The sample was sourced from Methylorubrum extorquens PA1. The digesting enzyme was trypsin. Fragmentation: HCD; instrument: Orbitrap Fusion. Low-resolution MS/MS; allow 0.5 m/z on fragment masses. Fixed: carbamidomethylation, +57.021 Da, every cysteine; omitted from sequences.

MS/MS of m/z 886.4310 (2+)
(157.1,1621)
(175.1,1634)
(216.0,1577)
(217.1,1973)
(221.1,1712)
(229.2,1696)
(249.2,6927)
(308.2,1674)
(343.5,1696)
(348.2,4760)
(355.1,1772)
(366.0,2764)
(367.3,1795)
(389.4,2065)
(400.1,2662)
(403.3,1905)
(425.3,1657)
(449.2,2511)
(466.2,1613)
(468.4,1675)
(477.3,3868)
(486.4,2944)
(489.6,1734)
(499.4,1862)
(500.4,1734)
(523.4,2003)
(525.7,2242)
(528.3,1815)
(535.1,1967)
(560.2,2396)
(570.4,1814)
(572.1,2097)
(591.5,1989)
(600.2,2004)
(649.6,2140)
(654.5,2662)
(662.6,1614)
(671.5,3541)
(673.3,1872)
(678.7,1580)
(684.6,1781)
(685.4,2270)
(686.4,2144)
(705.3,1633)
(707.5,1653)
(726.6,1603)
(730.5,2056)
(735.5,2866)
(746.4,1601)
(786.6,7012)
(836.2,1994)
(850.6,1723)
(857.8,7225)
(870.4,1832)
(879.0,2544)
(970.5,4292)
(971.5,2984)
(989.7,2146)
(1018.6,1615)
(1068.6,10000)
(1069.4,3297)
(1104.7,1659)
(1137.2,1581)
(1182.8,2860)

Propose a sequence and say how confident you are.
1. TFVELNPTDASTSSFR | 99%

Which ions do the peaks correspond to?
* 157.1 = y1-H2O+
* 175.1 = y1+
* 221.1 = a2+
* 249.2 = b2+
* 348.2 = b3+
* 477.3 = b4+
* 486.4 = y9++
* 684.6 = y6+
* 836.2 = y15++
* 870.4 = y8+
* 1068.6 = y10+
* 1069.4 = y10+ isotope
* 1182.8 = y11+